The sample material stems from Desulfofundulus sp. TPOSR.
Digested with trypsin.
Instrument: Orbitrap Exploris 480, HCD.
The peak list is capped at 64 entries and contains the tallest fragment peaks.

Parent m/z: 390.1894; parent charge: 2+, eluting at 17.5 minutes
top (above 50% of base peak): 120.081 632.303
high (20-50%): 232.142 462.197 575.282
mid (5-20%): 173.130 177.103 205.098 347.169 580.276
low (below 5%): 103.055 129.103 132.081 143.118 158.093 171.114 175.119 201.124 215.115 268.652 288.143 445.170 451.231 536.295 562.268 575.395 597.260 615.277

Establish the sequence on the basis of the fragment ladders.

Since the precursor at m/z 390.1894 has charge 2+, its neutral mass is 778.364 Da.

Series: y; read from: C-terminus; start: water plus a proton (19.018):
y1 175.119: +156.101 = R
y2 232.142: +57.023 = G
y3 347.169: +115.027 = D
y4 462.197: +115.028 = D
y5 575.282: +113.085 = L/I
y6 632.303: +57.021 = G
The last y ion falls 147.07 short of MH+, which corresponds to F

This spectrum was matched to FGLDDGR, which has a computed mass of 778.361 Da. These steps cannot tell L from I.

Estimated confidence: very strong, 99%
Fragment matches:
ion	m/z
y1	175.12
y2	232.14
y3	347.17
y4	462.20
y5	575.28
y5++	288.14
y6	632.30
b2	205.10
y1-NH3	158.09
y2-NH3	215.12
y4-NH3	445.17
y6-NH3	615.28
a2	177.10
internal GL-CO	143.12
internal GL	171.11
immonium F	120.08